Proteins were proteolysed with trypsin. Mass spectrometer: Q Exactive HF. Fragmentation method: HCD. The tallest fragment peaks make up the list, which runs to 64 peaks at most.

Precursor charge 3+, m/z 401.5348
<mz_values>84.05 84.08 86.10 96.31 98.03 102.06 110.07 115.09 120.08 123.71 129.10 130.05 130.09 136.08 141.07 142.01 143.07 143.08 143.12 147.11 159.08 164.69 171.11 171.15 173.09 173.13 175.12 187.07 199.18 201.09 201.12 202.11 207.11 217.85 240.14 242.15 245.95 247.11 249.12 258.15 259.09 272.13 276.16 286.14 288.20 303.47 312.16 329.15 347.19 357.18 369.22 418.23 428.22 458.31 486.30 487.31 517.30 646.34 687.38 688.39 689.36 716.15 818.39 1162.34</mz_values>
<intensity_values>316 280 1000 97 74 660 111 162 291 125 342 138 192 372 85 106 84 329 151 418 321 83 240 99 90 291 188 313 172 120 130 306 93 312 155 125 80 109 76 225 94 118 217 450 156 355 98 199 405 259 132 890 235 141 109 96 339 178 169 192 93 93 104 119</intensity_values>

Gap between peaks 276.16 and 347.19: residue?
The separation is 71.03, consistent with alanine (A) at residue mass 71.04.

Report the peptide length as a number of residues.
Residue count: 12.

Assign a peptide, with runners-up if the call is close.
DAVAAEEVAAEK, 99%

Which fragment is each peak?
ion	m/z
imm(E-H2O)	84.05
imm(K-NH3)	84.08
imm(E)	102.06
y1-H2O	129.10
y1-NH3	130.09
y1	147.11
a2	159.08
b2	187.07
internal AVA	242.15
a3	258.15
internal AAE	272.13
y2	276.16
b3	286.14
y3	347.19
b4	357.18
y4	418.23
b5	428.22
y5	517.30
y6	646.34

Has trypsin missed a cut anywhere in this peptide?
No missed cleavages.

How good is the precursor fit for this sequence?
Against the calculated m/z of 401.5348, the error is -0.1 ppm.